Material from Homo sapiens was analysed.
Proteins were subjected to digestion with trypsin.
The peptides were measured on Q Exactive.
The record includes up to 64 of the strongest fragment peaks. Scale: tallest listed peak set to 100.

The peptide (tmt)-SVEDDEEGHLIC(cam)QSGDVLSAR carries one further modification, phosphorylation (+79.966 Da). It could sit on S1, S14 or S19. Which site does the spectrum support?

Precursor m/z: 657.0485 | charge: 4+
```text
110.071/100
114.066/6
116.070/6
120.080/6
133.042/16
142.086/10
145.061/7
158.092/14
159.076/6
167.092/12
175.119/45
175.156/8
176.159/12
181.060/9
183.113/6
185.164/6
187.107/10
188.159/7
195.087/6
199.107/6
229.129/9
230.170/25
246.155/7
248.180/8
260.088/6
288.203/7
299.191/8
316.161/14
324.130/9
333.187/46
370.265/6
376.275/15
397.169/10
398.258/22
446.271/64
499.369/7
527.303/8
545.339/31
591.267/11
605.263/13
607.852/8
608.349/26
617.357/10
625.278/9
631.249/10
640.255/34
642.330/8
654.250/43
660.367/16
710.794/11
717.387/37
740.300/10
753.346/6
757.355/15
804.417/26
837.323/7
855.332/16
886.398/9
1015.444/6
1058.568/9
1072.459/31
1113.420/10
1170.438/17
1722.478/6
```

The observation of b9^2+ at 654.250, y8 at 804.417 and b8 at 1170.438 is consistent with S1 and inconsistent with S14. Checked against y3 at 333.187, y4 at 446.271 and b9^2+ at 654.250: S1 fits, no fit for S19. The modification sits at S1, so the peptide is (tmt)-S(ph)VEDDEEGHLIC(cam)QSGDVLSAR.

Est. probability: 0.99
Annotated peaks:
| m/z | ion |
|---|---|
| 110.071 | immonium H |
| 133.042 | immonium C(cam) |
| 145.061 | int(SG) |
| 158.092 | y1-17 |
| 159.076 | int(SA) |
| 167.092 | int(GH-28) |
| 175.119 | y1 |
| 195.087 | int(GH) |
| 229.129 | y2-17 |
| 230.170 | whole tag |
| 246.155 | y2 |
| 260.088 | int(SGD) |
| 316.161 | y3-17 |
| 324.130 | int(EGH) |
| 333.187 | y3 |
| 397.169 | b1 |
| 398.258 | b2-98 |
| 446.271 | y4 |
| 527.303 | b3-98 |
| 545.339 | y5 |
| 605.263 | b9-98^2+ |
| 625.278 | b3 |
| 642.330 | b4-98 |
| 654.250 | b9^2+ |
| 660.367 | y6 |
| 710.794 | b10^2+ |
| 717.387 | y7 |
| 740.300 | b4 |
| 757.355 | b5-98 |
| 804.417 | y8 |
| 837.323 | b5-18 |
| 855.332 | b5 |
| 886.398 | b6-98 |
| 1015.444 | b7-98 |
| 1072.459 | b8-98 |
| 1113.420 | b7 |
| 1170.438 | b8 |